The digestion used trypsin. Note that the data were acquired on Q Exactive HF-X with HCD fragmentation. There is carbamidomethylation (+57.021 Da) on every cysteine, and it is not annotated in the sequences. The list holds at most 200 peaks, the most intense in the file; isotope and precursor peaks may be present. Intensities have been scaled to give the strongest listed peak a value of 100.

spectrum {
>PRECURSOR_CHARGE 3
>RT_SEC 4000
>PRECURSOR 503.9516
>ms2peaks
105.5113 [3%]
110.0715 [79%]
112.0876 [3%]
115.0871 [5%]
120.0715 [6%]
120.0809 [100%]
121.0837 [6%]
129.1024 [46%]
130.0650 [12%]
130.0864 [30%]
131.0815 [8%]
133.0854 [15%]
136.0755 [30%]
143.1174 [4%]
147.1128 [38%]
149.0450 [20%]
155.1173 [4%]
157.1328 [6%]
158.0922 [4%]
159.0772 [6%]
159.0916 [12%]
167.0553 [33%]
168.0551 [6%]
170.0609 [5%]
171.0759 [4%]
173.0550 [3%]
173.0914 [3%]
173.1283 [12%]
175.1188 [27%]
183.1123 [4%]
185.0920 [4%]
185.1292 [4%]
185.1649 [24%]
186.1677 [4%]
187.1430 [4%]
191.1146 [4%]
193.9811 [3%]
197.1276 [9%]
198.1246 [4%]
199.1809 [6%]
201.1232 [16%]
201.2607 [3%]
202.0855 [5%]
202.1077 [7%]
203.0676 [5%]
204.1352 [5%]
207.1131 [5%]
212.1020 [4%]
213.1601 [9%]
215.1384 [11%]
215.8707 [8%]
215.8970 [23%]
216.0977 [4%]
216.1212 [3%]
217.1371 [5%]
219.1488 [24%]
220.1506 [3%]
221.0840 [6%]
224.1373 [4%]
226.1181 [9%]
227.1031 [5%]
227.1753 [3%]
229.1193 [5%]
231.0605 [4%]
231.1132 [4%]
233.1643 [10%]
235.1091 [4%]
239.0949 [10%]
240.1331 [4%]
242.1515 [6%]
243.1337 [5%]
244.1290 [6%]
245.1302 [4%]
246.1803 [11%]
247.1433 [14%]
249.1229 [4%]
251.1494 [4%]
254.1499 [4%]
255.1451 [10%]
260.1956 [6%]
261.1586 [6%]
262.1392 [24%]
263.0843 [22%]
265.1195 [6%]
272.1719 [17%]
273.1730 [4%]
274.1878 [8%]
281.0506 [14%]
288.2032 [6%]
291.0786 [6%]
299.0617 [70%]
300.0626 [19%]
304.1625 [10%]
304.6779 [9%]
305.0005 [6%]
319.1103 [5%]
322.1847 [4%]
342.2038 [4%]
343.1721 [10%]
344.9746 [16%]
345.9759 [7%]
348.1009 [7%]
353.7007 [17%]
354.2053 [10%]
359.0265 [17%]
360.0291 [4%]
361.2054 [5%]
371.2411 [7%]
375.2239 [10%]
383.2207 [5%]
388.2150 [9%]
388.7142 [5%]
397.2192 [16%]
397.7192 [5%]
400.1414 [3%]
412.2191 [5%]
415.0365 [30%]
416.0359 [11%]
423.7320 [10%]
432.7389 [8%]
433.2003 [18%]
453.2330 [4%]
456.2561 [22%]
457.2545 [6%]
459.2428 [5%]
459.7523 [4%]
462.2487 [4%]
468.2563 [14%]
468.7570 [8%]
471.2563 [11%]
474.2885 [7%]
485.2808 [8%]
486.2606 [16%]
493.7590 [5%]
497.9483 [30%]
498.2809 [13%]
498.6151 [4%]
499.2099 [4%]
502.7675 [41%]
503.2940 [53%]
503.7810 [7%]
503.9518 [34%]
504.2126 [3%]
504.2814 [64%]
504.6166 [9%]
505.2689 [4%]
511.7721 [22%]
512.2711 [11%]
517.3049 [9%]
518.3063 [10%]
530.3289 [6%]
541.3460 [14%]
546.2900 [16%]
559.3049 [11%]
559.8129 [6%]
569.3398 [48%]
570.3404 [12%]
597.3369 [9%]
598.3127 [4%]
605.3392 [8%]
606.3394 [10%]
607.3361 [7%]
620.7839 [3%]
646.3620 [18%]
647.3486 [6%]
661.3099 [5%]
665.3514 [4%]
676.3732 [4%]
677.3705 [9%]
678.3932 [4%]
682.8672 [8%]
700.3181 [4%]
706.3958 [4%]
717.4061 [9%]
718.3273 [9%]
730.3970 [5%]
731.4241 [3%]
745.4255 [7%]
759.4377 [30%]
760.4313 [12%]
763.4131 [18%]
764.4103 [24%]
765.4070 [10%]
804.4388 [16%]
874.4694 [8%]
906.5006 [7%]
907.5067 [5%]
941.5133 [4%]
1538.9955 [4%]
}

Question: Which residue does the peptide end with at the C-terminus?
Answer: K, lysine.

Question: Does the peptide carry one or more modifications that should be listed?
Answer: No modifications to list.

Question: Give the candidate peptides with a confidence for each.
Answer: RADLIHSAASLLDK, confident

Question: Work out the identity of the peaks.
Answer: 110.07 is H immonium; 569.34 is b5; 129.10 is y1-H2O; 147.11 is y1; 503.95 is prec+++; 497.95 is prec-H2O+++; 130.09 is y1-NH3; 262.14 is y2; 456.26 is b4; 511.77 is b10++; 353.70 is b6++; 804.44 is y8; 397.22 is b7++; 468.26 is b9++; 541.35 is a5; 498.28 is prec-H2O+++ isotope; 570.34 is b5 isotope; 559.30 is b11-H2O++; 471.26 is y9++; 512.27 is b10++ isotope; 354.21 is b6++ isotope; 423.73 is b8-H2O++; 375.22 is y3; 343.17 is b3; 677.37 is y13++; 388.22 is b7-H2O++; 468.76 is b9++ isotope; 432.74 is b8++; 244.13 is y2-H2O; 388.71 is b7-H2O++ isotope; 397.72 is b7++ isotope; 342.20 is internal DLI; 462.25 is y9-H2O++; 498.62 is prec-H2O+++ 2nd isotope; 706.40 is b6; 112.09 is R-NH3 immonium
Another precursor seems to contribute: VLSDNTLSASFVPR (3+, m/z 502.60): 175.12 is y1; 213.16 is b2; 272.17 is y2; 371.24 is y3; 518.31 is y4; 605.34 is y5; 676.37 is y6; 763.41 is y7